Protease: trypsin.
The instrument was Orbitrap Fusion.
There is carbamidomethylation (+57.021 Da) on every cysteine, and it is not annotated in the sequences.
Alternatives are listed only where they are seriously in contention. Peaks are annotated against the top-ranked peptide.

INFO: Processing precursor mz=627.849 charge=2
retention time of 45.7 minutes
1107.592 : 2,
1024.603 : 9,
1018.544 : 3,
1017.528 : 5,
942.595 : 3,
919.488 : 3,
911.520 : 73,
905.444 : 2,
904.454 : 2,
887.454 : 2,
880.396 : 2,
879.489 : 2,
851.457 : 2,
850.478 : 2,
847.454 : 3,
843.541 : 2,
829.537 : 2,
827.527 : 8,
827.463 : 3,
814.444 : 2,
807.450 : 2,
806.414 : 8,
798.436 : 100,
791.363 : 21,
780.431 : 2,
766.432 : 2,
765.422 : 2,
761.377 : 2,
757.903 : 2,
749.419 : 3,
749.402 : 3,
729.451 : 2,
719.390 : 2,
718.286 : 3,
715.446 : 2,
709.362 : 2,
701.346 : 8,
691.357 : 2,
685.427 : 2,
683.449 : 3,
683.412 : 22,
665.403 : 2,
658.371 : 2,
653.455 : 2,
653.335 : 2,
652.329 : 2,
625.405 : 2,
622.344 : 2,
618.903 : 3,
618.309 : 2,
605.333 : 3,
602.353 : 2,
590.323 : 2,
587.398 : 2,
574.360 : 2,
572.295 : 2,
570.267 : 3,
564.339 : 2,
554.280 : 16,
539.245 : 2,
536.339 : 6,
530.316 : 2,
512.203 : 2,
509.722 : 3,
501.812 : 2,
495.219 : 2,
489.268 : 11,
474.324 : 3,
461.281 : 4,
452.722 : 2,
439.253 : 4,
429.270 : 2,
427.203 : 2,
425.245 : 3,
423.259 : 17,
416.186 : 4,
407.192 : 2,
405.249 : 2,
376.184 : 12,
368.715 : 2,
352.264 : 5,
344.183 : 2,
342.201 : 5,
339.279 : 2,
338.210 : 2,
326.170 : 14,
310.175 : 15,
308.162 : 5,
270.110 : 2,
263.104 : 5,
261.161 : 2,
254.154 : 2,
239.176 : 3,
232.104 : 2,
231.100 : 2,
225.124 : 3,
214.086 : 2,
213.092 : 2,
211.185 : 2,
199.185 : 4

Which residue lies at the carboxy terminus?
K, that is, lysine.

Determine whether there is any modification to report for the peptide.
The answer is no.

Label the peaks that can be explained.
310.175 -> y2; 423.259 -> y3; 536.339 -> y4; 683.412 -> y5; 798.436 -> y6; 911.520 -> y7; 1024.603 -> y8; 231.100 -> b2; 344.183 -> b3; 572.295 -> b5; 405.249 -> y3-18; 780.431 -> y6-18; 326.170 -> b3-18; 439.253 -> b4-18; 554.280 -> b5-18; 701.346 -> b6-18; 814.444 -> b7-18; 263.104 -> DF internal; 342.201 -> ILD internal; 376.184 -> LDF internal; 489.268 -> ILDF internal

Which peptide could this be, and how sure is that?
ETILDFILYK (very strong, 99%)

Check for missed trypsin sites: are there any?
It has none.

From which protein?
UspA domain-containing protein (NU08_2082, A0A444VZ43, Flavobacterium anhuiense), residues 227 to 236.

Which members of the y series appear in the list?
y2, y3, y4, y5, y6, y7 and y8.